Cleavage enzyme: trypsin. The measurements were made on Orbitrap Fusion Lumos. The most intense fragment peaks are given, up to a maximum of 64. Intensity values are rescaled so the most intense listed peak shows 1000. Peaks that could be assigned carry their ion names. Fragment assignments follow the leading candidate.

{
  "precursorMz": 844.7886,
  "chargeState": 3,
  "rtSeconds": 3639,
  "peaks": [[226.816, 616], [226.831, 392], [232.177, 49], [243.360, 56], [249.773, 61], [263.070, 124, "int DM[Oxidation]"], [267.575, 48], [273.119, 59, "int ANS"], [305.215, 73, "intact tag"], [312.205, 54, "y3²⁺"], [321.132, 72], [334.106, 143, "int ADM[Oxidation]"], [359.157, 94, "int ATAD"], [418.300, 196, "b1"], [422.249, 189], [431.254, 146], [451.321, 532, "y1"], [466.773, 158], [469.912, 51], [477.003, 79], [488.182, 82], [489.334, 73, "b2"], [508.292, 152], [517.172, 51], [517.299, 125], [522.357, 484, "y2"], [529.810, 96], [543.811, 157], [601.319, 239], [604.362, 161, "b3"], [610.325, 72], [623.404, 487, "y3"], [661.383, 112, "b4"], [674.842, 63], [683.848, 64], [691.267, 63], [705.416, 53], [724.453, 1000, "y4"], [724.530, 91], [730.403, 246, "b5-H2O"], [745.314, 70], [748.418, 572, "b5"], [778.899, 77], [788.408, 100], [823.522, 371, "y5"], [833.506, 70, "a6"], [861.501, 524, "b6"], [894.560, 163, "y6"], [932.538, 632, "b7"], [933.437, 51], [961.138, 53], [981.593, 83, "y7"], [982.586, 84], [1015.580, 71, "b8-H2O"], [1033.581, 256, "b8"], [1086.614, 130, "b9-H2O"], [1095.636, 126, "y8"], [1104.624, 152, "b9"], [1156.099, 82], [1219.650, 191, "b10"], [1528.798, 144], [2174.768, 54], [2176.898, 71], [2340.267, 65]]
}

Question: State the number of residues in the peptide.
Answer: It has 20 residues.

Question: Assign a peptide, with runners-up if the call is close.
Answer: [TMTpro]-IADGSIATADM[Oxidation]ANSAVTTAK[TMTpro] 99%

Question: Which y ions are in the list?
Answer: y1, y2, y3, y4, y5, y6, y7 and y8.